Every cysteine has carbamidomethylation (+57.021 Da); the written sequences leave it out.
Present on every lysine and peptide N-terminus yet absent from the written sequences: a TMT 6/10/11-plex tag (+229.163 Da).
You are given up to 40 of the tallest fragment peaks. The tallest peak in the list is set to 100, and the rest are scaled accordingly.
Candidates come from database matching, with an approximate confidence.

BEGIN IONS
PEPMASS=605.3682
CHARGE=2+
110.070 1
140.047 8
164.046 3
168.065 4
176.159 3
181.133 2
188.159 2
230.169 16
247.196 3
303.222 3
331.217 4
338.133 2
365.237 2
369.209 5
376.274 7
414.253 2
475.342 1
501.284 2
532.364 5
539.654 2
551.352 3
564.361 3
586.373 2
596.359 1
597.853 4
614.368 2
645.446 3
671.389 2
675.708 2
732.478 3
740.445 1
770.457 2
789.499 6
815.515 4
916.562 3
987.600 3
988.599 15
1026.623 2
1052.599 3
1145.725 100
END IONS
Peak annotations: 376.274 y1; 475.342 y2; 532.364 y3; 645.446 y4; 732.478 y5; 331.217 b1; 815.515 y6-CH4SO; 414.253 b2-CH4SO; 501.284 b3-CH4SO; 614.368 b4-CH4SO; 671.389 b5-CH4SO; 770.457 b6-CH4SO; 303.222 a1; 596.359 prec-H2O(2+); 230.169 tag ion
Ranking:
  TM(+15.99)SLGVK (90%)
Modified residues: oxidation on M2; Elemental formula: C47[13C]8H98N10[15N]2O15S; Calculated mass: 1208.7204 Da; Error: +1.2 ppm; Explained intensity: 24%; From protein: NADH dehydrogenase [ubiquinone] 1 alpha subcomplex subunit 11 (NEMVEDRAFT_v1g247045, A7SS25); Location: 21-27; Precursor neutral mass: 1208.722 Da; Order taken from the database: none

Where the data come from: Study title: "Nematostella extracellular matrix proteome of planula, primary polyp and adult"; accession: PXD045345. Source organism: Nematostella vectensis. The sample: material: decellularized mesoglea (extracellular matrix). The digestion used trypsin. What were the spectra measured on? Q Exactive.